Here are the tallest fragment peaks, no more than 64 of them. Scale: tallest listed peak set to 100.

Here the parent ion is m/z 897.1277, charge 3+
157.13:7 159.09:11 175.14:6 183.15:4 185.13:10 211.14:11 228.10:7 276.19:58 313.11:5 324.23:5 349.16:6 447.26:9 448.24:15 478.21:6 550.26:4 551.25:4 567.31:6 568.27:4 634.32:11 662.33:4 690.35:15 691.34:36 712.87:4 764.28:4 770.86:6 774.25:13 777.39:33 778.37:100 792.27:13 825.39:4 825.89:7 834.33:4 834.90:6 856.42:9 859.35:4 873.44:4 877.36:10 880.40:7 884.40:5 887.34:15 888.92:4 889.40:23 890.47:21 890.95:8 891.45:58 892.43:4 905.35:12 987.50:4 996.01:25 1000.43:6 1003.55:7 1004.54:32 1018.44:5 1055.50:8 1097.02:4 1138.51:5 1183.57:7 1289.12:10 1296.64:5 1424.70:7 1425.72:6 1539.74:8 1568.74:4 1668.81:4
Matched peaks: y2 +C(pam)R = 349.16, y3 +E = 478.21, y5 +AI = 662.33, y7 +GH = 856.42, y13 = 1539.74, y15^2 +LQ = 890.95, y17^2 +PL = 996.01, y14-H2O^2 = 825.39, y14-NH3^2 = 825.89, y17-NH3^2 = 987.50, b6-H2O = 568.27, prec-NH3^3 = 891.45
Best match: VAANETLPLLQNQIQAEGHAIEC(pam)R
Certainty: toss-up, 40%

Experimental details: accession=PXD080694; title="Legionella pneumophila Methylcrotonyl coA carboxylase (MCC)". The study covers Legionella pneumophila subsp. pneumophila and Legionella pneumophila subsp. pneumophila str. Philadelphia 1. Recorded for this sample: strain: Philadelphia 1 (ATCC 33152); extract: StrepXT affinity purification, SDS-PAGE gel band. Digestion was done with trypsin. The instrument was Orbitrap Exploris 240.